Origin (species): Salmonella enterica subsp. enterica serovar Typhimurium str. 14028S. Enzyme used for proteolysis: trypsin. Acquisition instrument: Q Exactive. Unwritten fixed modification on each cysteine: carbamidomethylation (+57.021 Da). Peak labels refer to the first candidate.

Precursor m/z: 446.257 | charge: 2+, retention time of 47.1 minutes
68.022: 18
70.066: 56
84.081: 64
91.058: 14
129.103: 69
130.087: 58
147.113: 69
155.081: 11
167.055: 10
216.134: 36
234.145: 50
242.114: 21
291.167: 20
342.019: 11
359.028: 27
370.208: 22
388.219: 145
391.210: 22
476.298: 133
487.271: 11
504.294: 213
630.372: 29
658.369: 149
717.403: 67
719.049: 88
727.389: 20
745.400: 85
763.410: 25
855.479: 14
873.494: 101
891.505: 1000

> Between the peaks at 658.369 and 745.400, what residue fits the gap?
The distance between the peaks is 87.031, which fits the residue mass of serine (S), 87.032.

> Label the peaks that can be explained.
y(1) = 147.11, y(2) = 234.15, y(3) = 291.17, y(4) = 388.22, b(3) = 391.21, b(4) = 504.29, b(6) = 658.37, b(7) = 745.40, y(1)-H2O = 129.10, y(1)-NH3 = 130.09, y(2)-H2O = 216.13, y(4)-H2O = 370.21, b(4)-NH3 = 487.27, b(7)-H2O = 727.39, a(4) = 476.30, a(6) = 630.37, a(7) = 717.40, prec = 891.51, PGS internal = 242.11, Imm-P = 70.07, Imm-K-NH3 = 84.08

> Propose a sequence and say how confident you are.
RFSIPGSK
Posterior probability: 99%

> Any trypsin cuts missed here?
1; cleavage was missed after R1.

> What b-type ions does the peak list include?
b3, b4, b6 and b7.